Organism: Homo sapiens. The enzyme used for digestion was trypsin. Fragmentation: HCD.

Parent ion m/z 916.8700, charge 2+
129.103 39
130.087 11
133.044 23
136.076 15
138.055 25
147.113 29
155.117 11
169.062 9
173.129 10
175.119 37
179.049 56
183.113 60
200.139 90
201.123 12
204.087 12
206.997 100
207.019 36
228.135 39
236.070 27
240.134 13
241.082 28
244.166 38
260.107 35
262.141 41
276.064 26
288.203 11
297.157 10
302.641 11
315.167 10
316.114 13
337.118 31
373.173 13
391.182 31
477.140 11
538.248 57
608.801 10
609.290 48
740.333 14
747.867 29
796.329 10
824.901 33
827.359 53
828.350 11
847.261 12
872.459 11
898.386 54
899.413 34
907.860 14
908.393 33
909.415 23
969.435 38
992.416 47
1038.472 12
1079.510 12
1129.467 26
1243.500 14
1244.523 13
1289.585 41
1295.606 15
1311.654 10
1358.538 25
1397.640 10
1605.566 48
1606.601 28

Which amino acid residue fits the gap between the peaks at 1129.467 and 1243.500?
Peak-to-peak difference 114.033; matches asparagine (N), residue mass 114.043.

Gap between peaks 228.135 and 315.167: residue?
The peaks are 87.032 apart, matching serine (S) with residue mass 87.032.

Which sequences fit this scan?
QVSC[Carbamidomethyl]DNC[Carbamidomethyl]AASMAFEDK, 99%

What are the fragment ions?
y1-H2O at 129.103, y1-NH3 at 130.087, imm(C(cam)) at 133.044, y1 at 147.113, a2 at 200.139, b2 at 228.135, y2 at 262.141, b3-H2O at 297.157, b3 at 315.167, y3-H2O at 373.173, y3 at 391.182, int SC[Carbamidomethyl]DN at 477.140, y4 at 538.248, y5 at 609.290, y6 at 740.333, y7 at 827.359, b7-NH3 at 847.261, y8 at 898.386, p-H2O 2+ at 907.860, y9 at 969.435, y10 at 1129.467, y11 at 1243.500, y12 at 1358.538

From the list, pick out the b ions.
b2 and b3.

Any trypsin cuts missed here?
The peptide contains none.

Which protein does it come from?
TNF receptor-associated factor 6 (TRAF6, Q9Y4K3), residues 186 to 201.